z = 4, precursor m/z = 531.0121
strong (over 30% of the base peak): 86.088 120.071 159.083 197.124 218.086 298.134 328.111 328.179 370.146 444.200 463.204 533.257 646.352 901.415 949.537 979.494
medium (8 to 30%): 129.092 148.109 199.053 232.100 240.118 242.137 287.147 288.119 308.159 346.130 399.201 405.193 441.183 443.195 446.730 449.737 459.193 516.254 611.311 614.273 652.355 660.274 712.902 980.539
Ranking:
* DTELAEELLQWFLQEEK, 0.90
Formula: C96H145N21O33
Precursor error: -5.7 ppm
Intensity explained: 27%
Protein: Clathrin heavy chain 1 (CLTC, Q00610)
Protein positions: 1546-1562
Order not fixed by the main ion series: D1-E3, L4-L8, L9-Q10, W11-F12, E15-K17
Interpreted peaks: 328.111 -> b3-H2O; 346.130 -> b3; 405.193 -> y3; 533.257 -> y4; 646.352 -> y5; 901.415 -> b8; 979.494 -> y7

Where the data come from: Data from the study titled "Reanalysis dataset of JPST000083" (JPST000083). Organism: Homo sapiens. Deep proteome profiling of a human induced pluripotent stem cell line by single-shot LC-MS/MS on a two-meter monolithic silica C18 capillary column without prefractionation. there are no experimental groups. The sample: strain: 414C2 induced pluripotent stem cell line; material: cells. Enzymatic digestion was performed using trypsin. Data acquired on TripleTOF 5600.